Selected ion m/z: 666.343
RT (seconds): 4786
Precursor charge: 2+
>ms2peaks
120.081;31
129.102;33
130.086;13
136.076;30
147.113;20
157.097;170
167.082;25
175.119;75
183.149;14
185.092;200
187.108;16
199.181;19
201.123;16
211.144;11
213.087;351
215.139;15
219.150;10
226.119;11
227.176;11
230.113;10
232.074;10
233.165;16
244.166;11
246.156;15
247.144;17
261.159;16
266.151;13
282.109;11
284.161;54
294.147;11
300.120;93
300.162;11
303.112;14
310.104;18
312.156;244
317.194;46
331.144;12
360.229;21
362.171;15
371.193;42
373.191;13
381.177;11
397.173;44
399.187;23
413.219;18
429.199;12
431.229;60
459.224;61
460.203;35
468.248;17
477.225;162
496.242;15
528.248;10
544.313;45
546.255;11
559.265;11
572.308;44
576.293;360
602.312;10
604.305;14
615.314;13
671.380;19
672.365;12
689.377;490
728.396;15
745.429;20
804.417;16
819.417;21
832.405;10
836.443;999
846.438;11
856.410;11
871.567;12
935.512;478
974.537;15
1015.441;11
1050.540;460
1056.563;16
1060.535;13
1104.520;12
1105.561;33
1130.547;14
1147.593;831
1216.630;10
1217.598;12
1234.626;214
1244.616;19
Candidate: PSPDVFLVC[Carbamidomethyl]AAR (0.99)
PTMs: carbamidomethylation on C9; Chemical formula: C59H94N16O17S; Share of listed intensity explained: 87%; Backbone bonds with an ion: 11 of 11; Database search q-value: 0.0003; Precursor neutral mass: 1330.671 Da; Order not fixed by the main ion series: none
Peak annotations:
120.081 → imm(F)
157.097 → a2
167.082 → b2-H2O
175.119 → y1
185.092 → b2
213.087 → int PD
219.150 → int VF-CO
232.074 → int C[Carbamidomethyl]A
233.165 → int FL-CO
246.156 → y2
247.144 → int VF
261.159 → int FL
282.109 → int SPD-H2O
300.120 → int SPD
303.112 → int C[Carbamidomethyl]AA
312.156 → int PDV
317.194 → y3
331.144 → int VC[Carbamidomethyl]A
360.229 → int VFL
362.171 → int DVF
373.191 → int LVC[Carbamidomethyl]
397.173 → b4
399.187 → int SPDV
459.224 → int PDVF
468.248 → a5
477.225 → y4
496.242 → b5
559.265 → y5-NH3
572.308 → int PDVFL
576.293 → y5
671.380 → int PDVFLV
689.377 → y6
819.417 → y7-NH3
836.443 → y7
935.512 → y8
1050.540 → y9
1147.593 → y10
1217.598 → y11-NH3
1234.626 → y11

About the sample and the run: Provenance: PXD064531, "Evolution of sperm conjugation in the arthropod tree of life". The sample: organism: Cuerna striata; material: spermatostyles (pooled from several males); extract: SDS-PAGE gel slice, in-gel tryptic digest; fraction: gel slice 2. Enzymatic digestion was performed using trypsin. The mass spectrometer was Orbitrap Fusion Lumos.